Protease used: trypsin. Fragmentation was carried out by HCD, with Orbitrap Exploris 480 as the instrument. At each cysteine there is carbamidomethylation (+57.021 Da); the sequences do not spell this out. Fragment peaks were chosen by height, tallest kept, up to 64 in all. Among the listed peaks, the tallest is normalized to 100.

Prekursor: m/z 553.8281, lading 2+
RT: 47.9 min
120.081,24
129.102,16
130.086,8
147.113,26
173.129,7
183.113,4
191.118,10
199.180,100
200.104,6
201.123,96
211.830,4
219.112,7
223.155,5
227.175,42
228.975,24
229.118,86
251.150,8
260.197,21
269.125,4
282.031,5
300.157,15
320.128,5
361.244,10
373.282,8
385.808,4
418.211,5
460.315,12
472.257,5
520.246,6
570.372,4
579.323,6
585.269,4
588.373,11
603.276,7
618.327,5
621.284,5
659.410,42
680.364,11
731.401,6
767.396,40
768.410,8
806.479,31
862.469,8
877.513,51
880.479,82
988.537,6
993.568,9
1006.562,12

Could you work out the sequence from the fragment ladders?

A neutral mass of 1105.642 Da follows from the precursor at m/z 553.8281 with charge 2+.

From the C-terminus, the y series, with water plus one proton (19.018) as its origin:
y1 147.113: +128.095 = K
y2 260.197: +113.084 = L/I
y3 361.244: +101.047 = T
y ion 680.364: +319.120 = a gap (residues unknown)
y ion 767.396: +87.032 = S
y ion 880.479: +113.083 = L/I
y ion 993.568: +113.089 = L/I
Difference between MH+ and the last y ion: 113.08 = L/I

These steps get as far as LLLS{319.120}TLK, leaving the gaps open. Mass does not tell L from I, so L stands for either.

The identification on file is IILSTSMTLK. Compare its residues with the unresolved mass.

Gap 319.120 -> TSM (319.120)
Calculated mass 1105.642 Da; observed 1105.642 Da.

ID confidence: very strong
Assignments:
m/z 147.113: y1 +K
m/z 260.197: y2 +L
m/z 361.244: y3 +T
m/z 680.364: y6 +TSM
m/z 767.396: y7 +S
m/z 880.479: y8 +L
m/z 993.568: y9 +I
m/z 227.175: b2 +II
m/z 129.102: y1-H2O
m/z 130.086: y1-NH3
m/z 862.469: y8-H2O
m/z 199.180: a2
m/z 320.128: internal TSM